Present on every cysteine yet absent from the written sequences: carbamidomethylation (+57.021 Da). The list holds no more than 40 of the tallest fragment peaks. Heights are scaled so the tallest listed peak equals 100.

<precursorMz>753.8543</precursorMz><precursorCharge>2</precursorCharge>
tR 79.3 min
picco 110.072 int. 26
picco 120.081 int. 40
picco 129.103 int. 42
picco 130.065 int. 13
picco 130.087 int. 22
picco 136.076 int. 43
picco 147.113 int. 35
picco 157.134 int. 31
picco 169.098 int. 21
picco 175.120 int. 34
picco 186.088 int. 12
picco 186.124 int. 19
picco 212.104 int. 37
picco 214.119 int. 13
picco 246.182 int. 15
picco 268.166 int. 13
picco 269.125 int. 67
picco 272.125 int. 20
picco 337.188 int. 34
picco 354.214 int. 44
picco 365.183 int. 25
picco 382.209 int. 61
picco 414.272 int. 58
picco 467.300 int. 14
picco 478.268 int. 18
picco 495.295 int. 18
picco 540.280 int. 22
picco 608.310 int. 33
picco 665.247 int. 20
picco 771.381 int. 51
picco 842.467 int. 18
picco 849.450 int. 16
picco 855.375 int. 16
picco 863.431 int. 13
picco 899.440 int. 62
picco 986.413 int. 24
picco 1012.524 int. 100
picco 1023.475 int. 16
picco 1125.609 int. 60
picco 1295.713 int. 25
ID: NVGLDIEAEVPAVK and an iron(III) ion in place of three protons (+52.911 Da), position not fixed by the fragments - 40%
Matched peaks:
147.11	y1
246.18	y2
414.27	y4
842.47	y8
214.12	b2
665.25	b6
129.10	y1-H2O
130.09	y1-NH3
186.12	a2

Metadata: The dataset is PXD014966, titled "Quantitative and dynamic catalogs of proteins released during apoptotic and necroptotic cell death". The sample is from Homo sapiens. Recorded for this sample: time: 7 h; method: label-free. Digest: trypsin. The fragmentation method was HCD.